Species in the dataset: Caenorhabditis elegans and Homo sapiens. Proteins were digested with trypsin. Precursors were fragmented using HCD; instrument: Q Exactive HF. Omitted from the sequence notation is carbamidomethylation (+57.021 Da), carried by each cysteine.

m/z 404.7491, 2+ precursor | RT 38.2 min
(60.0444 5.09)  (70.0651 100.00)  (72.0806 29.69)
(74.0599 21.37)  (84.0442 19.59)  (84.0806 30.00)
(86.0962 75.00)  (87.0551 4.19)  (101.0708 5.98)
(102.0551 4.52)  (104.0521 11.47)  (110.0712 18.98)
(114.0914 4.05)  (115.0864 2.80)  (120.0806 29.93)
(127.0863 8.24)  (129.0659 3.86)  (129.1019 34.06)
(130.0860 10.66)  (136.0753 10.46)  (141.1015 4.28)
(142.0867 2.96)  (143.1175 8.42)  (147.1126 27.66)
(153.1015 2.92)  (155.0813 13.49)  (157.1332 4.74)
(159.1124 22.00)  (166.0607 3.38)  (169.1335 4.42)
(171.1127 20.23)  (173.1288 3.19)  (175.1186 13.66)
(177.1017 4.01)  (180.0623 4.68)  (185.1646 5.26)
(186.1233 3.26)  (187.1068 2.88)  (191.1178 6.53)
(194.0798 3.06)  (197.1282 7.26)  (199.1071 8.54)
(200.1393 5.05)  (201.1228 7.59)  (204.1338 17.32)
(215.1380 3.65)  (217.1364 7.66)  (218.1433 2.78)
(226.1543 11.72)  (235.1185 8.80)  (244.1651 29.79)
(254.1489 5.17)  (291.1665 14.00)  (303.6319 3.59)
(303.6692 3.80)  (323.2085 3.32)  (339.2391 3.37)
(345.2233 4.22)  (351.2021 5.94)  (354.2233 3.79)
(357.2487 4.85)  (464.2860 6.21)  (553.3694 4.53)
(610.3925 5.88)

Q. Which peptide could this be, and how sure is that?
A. TPGPVLPK [high, 99%]

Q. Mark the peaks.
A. 70.0651 (immonium P), 72.0806 (immonium V), 74.0599 (a1), 84.0806 (immonium K-NH3), 86.0962 (immonium L/I), 127.0863 (int(PG-CO)), 129.1019 (y1-H2O), 130.0860 (y1-NH3), 147.1126 (y1), 155.0813 (int(PG)), 169.1335 (int(PV-CO)), 171.1127 (a2), 197.1282 (int(PV)), 199.1071 (b2), 226.1543 (y2-H2O), 244.1651 (y2), 254.1489 (int(GPV)), 339.2391 (y3-H2O), 351.2021 (int(PGPV)), 354.2233 (y7^2+), 357.2487 (y3), 464.2860 (int(PGPVL)), 553.3694 (y5), 610.3925 (y6)

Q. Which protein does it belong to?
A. Double-stranded RNA-specific editase 1 (ADARB1, P78563, Homo sapiens), residues 73 to 80.

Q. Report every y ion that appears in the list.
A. y1, y2, y3, y5, y6 and y7.